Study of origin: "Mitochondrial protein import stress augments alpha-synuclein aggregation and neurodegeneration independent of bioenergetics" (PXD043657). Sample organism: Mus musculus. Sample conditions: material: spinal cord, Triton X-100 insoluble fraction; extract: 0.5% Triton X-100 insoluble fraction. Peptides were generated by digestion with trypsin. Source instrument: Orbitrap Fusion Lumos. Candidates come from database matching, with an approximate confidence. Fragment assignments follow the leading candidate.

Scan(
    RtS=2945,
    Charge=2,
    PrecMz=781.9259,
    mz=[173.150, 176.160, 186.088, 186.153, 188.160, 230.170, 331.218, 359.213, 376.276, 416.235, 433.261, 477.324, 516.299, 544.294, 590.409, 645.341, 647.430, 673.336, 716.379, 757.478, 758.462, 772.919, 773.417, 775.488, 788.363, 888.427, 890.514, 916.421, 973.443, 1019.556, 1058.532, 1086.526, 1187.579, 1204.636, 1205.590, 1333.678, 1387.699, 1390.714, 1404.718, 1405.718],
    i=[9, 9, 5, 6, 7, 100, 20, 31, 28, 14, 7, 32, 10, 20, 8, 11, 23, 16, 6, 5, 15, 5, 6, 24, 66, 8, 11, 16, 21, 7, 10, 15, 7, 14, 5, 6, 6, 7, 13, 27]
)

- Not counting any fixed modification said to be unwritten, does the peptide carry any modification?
  Yes. Modification entry: a TMT 6/10/11-plex tag on the N-terminus and a TMT 6/10/11-plex tag on K10.

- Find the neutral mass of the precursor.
  1561.837 Da, which is the difference m/z − 1.00728 multiplied by 2.

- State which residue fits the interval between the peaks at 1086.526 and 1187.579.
  gap=101.053; residue=threonine (T); residue mass=101.048

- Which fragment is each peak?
  376.276 (y1) | 477.324 (y2) | 590.409 (y3) | 647.430 (y4) | 775.488 (y5) | 890.514 (y6) | 1019.556 (y7) | 1204.636 (y9) | 359.213 (b1) | 416.235 (b2) | 544.294 (b3) | 673.336 (b4) | 788.363 (b5) | 916.421 (b6) | 973.443 (b7) | 1086.526 (b8) | 1187.579 (b9) | 757.478 (y5-H2O) | 758.462 (y5-NH3) | 331.218 (a1) | 516.299 (a3) | 645.341 (a4) | 888.427 (a6) | 1058.532 (a8) | 772.919 (parent-H2O^2+) | 773.417 (parent-NH3^2+) | 186.088 (GQ internal) | 230.170 (intact tag)

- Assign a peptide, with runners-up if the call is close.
  (+229.16)-EGQEDQGLTK(+229.16)
Match confidence: very high

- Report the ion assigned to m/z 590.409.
  The identity of the m/z 590.409 peak is y3: the last 3 residues (LTK), charge 1+.

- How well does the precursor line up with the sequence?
  theoretical_mz=781.9249; error=+1.2 ppm.

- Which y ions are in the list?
  y1, y2, y3, y4, y5, y6, y7 and y9.

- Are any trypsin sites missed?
  None present.